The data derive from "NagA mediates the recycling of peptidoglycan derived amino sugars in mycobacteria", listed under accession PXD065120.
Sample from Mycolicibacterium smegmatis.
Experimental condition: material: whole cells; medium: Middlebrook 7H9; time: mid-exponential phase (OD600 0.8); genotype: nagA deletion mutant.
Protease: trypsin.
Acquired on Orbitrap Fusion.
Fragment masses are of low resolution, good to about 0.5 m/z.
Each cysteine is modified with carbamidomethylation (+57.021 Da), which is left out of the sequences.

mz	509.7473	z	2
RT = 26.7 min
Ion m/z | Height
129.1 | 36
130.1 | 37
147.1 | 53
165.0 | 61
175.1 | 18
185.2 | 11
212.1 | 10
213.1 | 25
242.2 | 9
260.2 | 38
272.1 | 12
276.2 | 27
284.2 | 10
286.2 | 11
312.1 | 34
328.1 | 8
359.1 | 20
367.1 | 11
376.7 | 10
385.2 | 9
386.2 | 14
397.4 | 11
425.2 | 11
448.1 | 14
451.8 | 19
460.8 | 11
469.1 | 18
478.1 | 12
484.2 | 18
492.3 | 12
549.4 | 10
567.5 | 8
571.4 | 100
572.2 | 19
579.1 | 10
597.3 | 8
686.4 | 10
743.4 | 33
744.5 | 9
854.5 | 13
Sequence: M[Oxidation]QGDPDVLK (prob. 99%)
Elemental formula: C42H71N11O16S; Theoretical neutral mass: 1017.4801 Da; Precursor mass error: -0.0 ppm; Intensity explained: 51%; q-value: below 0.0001; Organism: Mycolicibacterium smegmatis; Neutral mass: 1017.480 Da
Peak annotations: 147.1 = y1 +K, 260.2 = y2 +L, 359.1 = y3 +V, 571.4 = y5 +PD, 286.2 = y5 2+, 686.4 = y6 +D, 743.4 = y7 +G, 276.2 = b2 +M[Oxidation]Q, 448.1 = b4 +GD, 129.1 = y1-H2O, 130.1 = y1-NH3, 242.2 = y2-H2O, 572.2 = y5 13C, 744.5 = y7 13C